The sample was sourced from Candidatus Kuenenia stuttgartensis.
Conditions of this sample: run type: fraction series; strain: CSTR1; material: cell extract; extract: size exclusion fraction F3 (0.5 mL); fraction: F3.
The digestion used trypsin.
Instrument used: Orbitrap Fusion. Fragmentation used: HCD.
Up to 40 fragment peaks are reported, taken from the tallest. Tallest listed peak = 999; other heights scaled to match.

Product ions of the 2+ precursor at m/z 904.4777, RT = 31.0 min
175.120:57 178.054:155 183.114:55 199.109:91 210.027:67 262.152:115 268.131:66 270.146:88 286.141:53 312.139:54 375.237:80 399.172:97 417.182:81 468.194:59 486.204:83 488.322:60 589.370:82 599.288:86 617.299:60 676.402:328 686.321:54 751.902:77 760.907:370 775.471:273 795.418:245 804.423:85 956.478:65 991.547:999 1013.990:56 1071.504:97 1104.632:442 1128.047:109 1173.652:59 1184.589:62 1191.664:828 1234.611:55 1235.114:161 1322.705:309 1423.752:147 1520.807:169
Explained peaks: y1 +R = 175.120, y2 +S = 262.152, y3 +I = 375.237, y4 +L = 488.322, y5 +T = 589.370, y6 +S = 676.402, y7 +V = 775.471, y9 +SE = 991.547, y10 +L = 1104.632, y11 +S = 1191.664, y12 +M = 1322.705, y13 +T = 1423.752, y14 +P = 1520.807, y14++ = 760.907, y15++ +S = 804.423, b6 = 617.299, y11-H2O = 1173.652, y14-H2O++ = 751.902, y15-H2O++ = 795.418, b2-H2O = 183.114, b3-H2O = 270.146, b6-H2O = 599.288, b7-H2O = 686.321, internal-PT = 199.109, internal-SPT-H2O = 268.131, internal-SPT = 286.141, internal-SPTM = 417.182
Leading candidate: ISSPTMSLSEVSTLISR, high
PTMs: none; Formula: C76H134N20O28S; Monoisotopic mass: 1806.9397 Da; Precursor error: +0.6 ppm; Matched intensity: 83%; Cleavages seen: 14 of 16; Protein match: Exonuclease SbcC (KsCSTR_07100, Q1PZM2); Species: Kuenenia stuttgartiensis